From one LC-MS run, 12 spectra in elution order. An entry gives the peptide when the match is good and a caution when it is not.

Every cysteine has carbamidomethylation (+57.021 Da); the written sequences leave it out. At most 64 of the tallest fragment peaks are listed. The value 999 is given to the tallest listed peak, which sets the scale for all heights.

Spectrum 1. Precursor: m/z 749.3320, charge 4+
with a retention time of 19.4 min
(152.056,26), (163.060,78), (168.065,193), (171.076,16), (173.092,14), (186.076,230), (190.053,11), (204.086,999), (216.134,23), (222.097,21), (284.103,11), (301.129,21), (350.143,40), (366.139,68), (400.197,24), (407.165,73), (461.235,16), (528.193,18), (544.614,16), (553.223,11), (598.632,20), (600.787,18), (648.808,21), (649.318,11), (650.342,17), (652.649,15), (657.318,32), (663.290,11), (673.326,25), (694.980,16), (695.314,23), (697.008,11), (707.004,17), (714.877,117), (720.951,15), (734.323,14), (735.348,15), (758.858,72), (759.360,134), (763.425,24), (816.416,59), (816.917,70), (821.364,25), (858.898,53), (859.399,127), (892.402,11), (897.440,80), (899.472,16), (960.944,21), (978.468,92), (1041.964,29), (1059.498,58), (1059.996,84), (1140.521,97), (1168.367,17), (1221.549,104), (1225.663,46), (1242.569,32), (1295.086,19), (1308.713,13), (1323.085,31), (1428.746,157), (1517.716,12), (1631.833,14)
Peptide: YHVLHINTTK with an N-glycan of about 1769 Da, composition not settled 0.90
Measured neutral mass: 2993.299 Da
Marked peaks:
HexNAc-2H2O oxonium 168.07
HexNAc-H2O oxonium 186.08
HexNAc oxonium 204.09
b2 301.13
HexHexNAc oxonium 366.14
b3 400.20
Hex2HexNAc oxonium 528.19
Y2^3+ 544.61
Y3^3+ 598.63
b5 650.34
Y4^3+ 652.65
Y1^2+ 714.88
b6 763.43
Y2^2+ 816.42
Y2^2+ iso1 816.92
Y3^2+ 897.44
Y4^2+ 978.47
Y5^2+ 1059.50
Y5^2+ iso1 1060.00
Y0 1225.66
Y1 1428.75
Y2 1631.83

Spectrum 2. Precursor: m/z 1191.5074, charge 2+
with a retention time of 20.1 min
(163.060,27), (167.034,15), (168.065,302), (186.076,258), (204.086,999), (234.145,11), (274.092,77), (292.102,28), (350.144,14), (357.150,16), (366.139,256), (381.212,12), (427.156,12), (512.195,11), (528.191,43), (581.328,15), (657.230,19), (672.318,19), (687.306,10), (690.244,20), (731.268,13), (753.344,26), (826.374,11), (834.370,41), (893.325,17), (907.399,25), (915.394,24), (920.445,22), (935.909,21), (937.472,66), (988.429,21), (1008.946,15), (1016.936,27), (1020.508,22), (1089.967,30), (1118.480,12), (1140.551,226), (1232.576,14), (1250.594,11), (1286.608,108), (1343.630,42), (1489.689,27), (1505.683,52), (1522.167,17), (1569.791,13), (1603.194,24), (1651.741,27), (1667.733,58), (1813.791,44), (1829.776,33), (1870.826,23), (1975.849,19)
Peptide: NNQSLFSK plus an N-glycan near 1445 Da; its composition is open 0.90
Measured neutral mass: 2381.000 Da
Marked peaks:
HexNAc-2H2O oxonium 168.07
HexNAc-H2O oxonium 186.08
HexNAc oxonium 204.09
y2 234.15
b3 357.15
HexHexNAc oxonium 366.14
y3 381.21
b4-NH3 427.16
HexHexNAcFuc oxonium 512.20
Hex2HexNAc oxonium 528.19
y5 581.33
Y2^2+ 672.32
b6-NH3 687.31
Y3^2+ 753.34
Y4^2+ 834.37
Y5^2+ 915.39
Y0 937.47
Y1 1140.55
Y1+Fuc 1286.61
Y2 1343.63
Y2+Fuc 1489.69
Y3 1505.68
Y4 1667.73
Y5 1829.78

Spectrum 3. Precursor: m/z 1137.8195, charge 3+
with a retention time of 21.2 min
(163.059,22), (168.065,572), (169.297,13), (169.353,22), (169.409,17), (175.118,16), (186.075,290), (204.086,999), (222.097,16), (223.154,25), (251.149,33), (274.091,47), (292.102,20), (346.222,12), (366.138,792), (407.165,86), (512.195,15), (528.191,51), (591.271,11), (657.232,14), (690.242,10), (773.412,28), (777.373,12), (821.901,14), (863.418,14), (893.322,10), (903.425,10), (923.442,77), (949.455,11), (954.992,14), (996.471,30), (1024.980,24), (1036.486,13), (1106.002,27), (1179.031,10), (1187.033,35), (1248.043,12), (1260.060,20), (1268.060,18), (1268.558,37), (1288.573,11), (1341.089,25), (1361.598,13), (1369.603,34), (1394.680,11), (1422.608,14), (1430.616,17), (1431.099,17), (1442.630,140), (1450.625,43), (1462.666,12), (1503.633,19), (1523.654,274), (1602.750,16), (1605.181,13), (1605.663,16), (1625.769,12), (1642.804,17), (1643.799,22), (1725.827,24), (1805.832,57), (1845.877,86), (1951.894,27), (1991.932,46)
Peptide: HLLENSTASVSEAER with an N-glycan of about 1769 Da, composition not settled 0.90
Measured neutral mass: 3410.437 Da
Marked peaks:
HexNAc-2H2O oxonium 168.07
y1 175.12
HexNAc-H2O oxonium 186.08
HexNAc oxonium 204.09
a2 223.15
b2 251.15
b3-H2O 346.22
HexHexNAc oxonium 366.14
HexHexNAcFuc oxonium 512.20
Hex2HexNAc oxonium 528.19
y5 591.27
y7 777.37
Y0^2+ 821.90
Y1^2+ 923.44
y9 949.46
Y1+Fuc^2+ 996.47
Y2^2+ 1024.98
y10 1036.49
Y3^2+ 1106.00
Y4^2+ 1187.03
Y5^2+ 1268.06
Y5^2+ iso1 1268.56
Y0 1642.80
Y0 iso1 1643.80
Y1 1845.88
Y1+Fuc 1991.93

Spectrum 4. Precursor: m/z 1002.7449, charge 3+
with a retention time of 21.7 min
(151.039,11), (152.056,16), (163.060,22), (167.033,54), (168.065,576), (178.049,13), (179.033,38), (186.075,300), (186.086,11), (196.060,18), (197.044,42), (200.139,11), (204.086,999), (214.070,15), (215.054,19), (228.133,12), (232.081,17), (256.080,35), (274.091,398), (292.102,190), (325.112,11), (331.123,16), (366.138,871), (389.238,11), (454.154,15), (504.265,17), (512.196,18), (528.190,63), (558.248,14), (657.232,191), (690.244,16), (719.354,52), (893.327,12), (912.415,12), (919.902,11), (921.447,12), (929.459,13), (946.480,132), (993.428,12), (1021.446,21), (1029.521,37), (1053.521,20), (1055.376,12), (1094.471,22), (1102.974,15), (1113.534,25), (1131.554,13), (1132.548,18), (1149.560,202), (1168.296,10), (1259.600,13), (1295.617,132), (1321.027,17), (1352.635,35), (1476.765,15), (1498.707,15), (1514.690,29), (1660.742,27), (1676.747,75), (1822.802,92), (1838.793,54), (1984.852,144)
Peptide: N[Glycan:HexNAc4Hex5Fuc1NeuAc1]ISQDLEK 0.90
Molecular formula: C118H196N16O73
Measured neutral mass: 3005.213 Da
Marked peaks:
HexNAc-2H2O oxonium 168.07
HexNAc-H2O oxonium 186.08
a2 200.14
HexNAc oxonium 204.09
b2 228.13
NeuAc-H2O oxonium 274.09
NeuAc oxonium 292.10
int SQD 331.12
HexHexNAc oxonium 366.14
y3 389.24
y4 504.27
HexHexNAcFuc oxonium 512.20
Hex2HexNAc oxonium 528.19
b5 558.25
HexHexNAcNeuAc oxonium 657.23
y6 719.35
Y5^2+ 919.90
Y0 946.48
Y1 1149.56
Y1+Fuc 1295.62
Y2 1352.64
Y2+Fuc 1498.71
Y3 1514.69
Y4 1676.75
Y5 1838.79

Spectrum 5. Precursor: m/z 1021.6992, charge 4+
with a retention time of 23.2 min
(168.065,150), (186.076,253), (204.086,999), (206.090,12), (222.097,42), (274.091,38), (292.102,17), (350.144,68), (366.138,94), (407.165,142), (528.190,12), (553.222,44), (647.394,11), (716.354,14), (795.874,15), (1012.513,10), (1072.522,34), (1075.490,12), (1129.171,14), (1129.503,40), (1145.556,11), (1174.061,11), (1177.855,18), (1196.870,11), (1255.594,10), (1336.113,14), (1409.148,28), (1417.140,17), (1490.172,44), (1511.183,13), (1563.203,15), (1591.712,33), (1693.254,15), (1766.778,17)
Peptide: none found
Measured neutral mass: 4082.768 Da

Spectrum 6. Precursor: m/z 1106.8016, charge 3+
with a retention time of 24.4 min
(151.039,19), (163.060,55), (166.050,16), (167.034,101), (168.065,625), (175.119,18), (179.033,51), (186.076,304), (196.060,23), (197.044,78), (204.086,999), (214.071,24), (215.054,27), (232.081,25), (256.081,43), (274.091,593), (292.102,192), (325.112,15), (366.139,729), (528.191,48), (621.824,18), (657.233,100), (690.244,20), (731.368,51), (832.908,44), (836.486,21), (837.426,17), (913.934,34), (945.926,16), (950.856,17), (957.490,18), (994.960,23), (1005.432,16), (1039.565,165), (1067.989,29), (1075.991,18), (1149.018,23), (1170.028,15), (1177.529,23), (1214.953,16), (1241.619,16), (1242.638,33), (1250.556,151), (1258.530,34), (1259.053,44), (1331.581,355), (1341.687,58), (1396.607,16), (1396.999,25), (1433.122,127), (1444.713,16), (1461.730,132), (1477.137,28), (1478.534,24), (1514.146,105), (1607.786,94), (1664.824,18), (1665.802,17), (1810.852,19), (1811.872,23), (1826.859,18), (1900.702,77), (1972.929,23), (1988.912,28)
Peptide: no confident match
Measured neutral mass: 3317.383 Da

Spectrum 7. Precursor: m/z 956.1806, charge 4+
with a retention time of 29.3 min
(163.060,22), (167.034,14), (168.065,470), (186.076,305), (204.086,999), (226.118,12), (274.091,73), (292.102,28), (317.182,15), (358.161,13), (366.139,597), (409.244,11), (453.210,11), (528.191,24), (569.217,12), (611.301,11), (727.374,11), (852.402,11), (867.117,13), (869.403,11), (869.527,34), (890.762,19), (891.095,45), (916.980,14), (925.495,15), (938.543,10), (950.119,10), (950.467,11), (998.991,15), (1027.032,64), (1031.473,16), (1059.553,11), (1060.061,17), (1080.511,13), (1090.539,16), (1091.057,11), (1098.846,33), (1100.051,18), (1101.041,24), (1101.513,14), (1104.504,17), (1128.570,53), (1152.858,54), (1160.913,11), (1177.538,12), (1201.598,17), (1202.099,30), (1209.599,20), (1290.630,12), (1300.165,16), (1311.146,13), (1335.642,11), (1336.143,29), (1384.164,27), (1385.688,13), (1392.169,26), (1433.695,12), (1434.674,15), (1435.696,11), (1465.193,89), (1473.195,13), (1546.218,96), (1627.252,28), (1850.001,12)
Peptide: LSHDANETLPLHLYVK with an N-glycan of about 1972 Da, composition not settled 0.90
Measured neutral mass: 3820.693 Da
Marked peaks:
HexNAc-2H2O oxonium 168.07
HexNAc-H2O oxonium 186.08
HexNAc oxonium 204.09
HexHexNAc oxonium 366.14
y3 409.24
b4 453.21
Hex2HexNAc oxonium 528.19
y7 869.53
Y0^2+ 925.50
Y1^2+ 1027.03
Y1+Fuc^2+ 1100.05
Y2^2+ 1128.57
Y2+Fuc^2+ 1201.60
Y2+Fuc^2+ iso1 1202.10
Y3^2+ 1209.60
Y4^2+ 1290.63
Y0 1850.00

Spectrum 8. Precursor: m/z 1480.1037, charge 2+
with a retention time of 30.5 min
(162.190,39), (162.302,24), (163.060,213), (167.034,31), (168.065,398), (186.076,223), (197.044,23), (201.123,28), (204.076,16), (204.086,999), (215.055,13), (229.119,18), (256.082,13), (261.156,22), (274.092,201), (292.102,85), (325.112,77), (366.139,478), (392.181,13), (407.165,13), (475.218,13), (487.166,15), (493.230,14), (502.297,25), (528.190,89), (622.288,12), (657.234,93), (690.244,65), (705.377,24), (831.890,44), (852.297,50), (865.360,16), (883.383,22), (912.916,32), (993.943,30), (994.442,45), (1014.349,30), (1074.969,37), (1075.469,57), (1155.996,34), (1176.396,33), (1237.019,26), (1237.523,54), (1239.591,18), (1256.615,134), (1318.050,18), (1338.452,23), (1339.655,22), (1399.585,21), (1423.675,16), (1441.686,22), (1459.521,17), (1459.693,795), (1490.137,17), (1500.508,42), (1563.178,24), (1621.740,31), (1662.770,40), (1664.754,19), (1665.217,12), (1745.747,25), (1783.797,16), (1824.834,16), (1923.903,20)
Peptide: DIYTFDGALNK, glycosylated (about 1703 Da of glycan, composition uncertain) 0.90
Measured neutral mass: 2958.193 Da
Marked peaks:
HexNAc-2H2O oxonium 168.07
HexNAc-H2O oxonium 186.08
a2 201.12
HexNAc oxonium 204.09
b2 229.12
y2 261.16
HexHexNAc oxonium 366.14
b3 392.18
b4-H2O 475.22
b4 493.23
y5 502.30
Hex2HexNAc oxonium 528.19
b5-H2O 622.29
Y2^2+ 831.89
b8 883.38
Y3^2+ 912.92
Y4^2+ 993.94
Y4^2+ iso1 994.44
Y5^2+ 1074.97
Y5^2+ iso1 1075.47
Y0 1256.62
Y1 1459.69
Y2 1662.77
Y3 1824.83

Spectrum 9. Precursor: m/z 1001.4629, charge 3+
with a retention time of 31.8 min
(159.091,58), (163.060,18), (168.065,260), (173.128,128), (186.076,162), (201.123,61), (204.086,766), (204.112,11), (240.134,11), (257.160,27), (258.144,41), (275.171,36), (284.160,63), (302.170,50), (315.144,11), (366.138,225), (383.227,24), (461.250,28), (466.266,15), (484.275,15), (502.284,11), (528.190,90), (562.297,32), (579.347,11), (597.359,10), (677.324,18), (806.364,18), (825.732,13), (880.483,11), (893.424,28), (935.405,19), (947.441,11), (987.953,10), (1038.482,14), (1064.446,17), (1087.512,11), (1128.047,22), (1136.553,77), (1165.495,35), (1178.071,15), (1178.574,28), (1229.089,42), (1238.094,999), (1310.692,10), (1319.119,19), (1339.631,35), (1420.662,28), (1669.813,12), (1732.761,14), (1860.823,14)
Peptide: SITVTLGAHN[Glycan:HexNAc2Hex2]ITEEEDTWQK 0.90
Molecular formula: C126H200N28O56
Measured neutral mass: 3001.367 Da
Marked peaks:
Imm-W 159.09
HexNAc-2H2O oxonium 168.07
a2 173.13
HexNAc-H2O oxonium 186.08
b2 201.12
HexNAc oxonium 204.09
y2-H2O 257.16
y2-NH3 258.14
y2 275.17
b3-H2O 284.16
b3 302.17
int WQ 315.14
HexHexNAc oxonium 366.14
b4-H2O 383.23
y3 461.25
b5-H2O 484.28
b5 502.28
Hex2HexNAc oxonium 528.19
y4 562.30
b6-H2O 597.36
y5 677.32
y6 806.36
Y1^3+ 825.73
b9 880.48
Y2^3+ 893.42
y7 935.41
Y3^3+ 947.44
y8 1064.45
Y0^2+ 1136.55
y9 1165.50
Y1^2+ 1238.09
Y2^2+ 1339.63
Y3^2+ 1420.66

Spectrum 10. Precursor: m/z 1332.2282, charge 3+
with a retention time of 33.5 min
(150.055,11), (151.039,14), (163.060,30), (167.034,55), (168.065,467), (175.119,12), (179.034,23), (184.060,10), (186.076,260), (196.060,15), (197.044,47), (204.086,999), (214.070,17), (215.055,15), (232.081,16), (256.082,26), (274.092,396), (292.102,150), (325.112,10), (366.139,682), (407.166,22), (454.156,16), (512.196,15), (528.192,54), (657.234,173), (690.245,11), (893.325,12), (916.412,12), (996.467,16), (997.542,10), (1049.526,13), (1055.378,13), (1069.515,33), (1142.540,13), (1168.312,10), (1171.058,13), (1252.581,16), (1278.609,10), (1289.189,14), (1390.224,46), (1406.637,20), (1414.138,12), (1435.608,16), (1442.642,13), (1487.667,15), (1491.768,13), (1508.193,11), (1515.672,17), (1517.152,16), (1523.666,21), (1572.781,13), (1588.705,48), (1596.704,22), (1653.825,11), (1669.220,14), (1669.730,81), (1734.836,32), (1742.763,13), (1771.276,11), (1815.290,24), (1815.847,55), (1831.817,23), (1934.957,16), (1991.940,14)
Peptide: no peptide assigned
Measured neutral mass: 3993.663 Da

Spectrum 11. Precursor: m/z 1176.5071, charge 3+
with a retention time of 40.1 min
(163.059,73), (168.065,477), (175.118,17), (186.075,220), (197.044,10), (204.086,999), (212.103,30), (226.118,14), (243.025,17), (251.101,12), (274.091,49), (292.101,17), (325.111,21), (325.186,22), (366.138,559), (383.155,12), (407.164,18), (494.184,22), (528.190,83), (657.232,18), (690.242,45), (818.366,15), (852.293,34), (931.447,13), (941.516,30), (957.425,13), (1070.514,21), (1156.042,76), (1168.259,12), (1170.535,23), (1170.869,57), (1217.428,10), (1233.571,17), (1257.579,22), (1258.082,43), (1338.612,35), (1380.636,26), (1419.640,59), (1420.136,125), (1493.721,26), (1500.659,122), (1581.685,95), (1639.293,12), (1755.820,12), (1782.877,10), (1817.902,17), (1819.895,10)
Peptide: YSDQPNILFYLNTYSNR carrying about 1419 Da of N-glycan of unsettled composition 0.90
Measured neutral mass: 3526.499 Da
Marked peaks:
HexNAc-2H2O oxonium 168.07
y1 175.12
HexNAc-H2O oxonium 186.08
HexNAc oxonium 204.09
int PN 212.10
int QP 226.12
b2 251.10
int PNI 325.19
HexHexNAc oxonium 366.14
b4 494.18
Hex2HexNAc oxonium 528.19
b7 818.37
b8 931.45
Y1^2+ 1156.04
Y2^2+ 1257.58
Y2^2+ iso1 1258.08
Y3^2+ 1338.61
Y4^2+ 1419.64
Y4^2+ iso1 1420.14
Y5^2+ 1500.66

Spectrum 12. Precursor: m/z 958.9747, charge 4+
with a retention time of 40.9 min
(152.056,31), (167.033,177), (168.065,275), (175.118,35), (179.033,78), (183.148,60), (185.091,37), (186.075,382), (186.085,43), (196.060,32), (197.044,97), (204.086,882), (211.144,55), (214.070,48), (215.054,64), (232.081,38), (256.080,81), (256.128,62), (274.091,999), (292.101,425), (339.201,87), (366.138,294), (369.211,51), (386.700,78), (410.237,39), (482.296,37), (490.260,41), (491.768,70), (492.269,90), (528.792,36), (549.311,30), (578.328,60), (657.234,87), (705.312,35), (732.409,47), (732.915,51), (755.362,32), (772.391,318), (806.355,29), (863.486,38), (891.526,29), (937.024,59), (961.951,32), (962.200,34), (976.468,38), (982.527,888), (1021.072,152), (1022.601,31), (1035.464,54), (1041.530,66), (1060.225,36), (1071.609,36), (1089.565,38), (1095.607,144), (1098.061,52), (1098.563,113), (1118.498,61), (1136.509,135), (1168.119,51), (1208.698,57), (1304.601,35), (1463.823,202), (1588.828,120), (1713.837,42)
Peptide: IEETTMTTQTPAPIQAPSAILPLPGQSVER plus O-linked sugar of composition HexNAc1Hex1NeuAc1 (+656.228 Da), site not determined 0.90
Measured neutral mass: 3831.870 Da
Marked peaks:
HexNAc-2H2O oxonium 168.07
y1 175.12
int PI-CO 183.15
int PS 185.09
HexNAc-H2O oxonium 186.08
int GQ 186.09
HexNAc oxonium 204.09
int PI 211.14
int APS 256.13
NeuAc-H2O oxonium 274.09
NeuAc oxonium 292.10
int PIQ 339.20
HexHexNAc oxonium 366.14
int PSAI 369.21
y7^2+ 386.70
int APIQ 410.24
int PSAIL 482.30
y4 490.26
y9^2+ 491.77
int PAPIQA 578.33
HexHexNAcNeuAc oxonium 657.23
b6 705.31
y14^2+ 732.41
y14^2+ iso1 732.92
y7-NH3 755.36
y7 772.39
b7 806.36
y18^2+ 937.02
y9 982.53
y20^2+ 1021.07
b9 1035.46
y21^2+ 1071.61
y10 1095.61
b10-H2O 1118.50
b10 1136.51
y11 1208.70
b12 1304.60
y14 1463.82
Y0^2+ 1588.83
b16 1713.84

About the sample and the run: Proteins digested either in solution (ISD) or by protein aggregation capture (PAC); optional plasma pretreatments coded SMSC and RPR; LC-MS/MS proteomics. Proteolysis: trypsin. Fragmentation | HCD.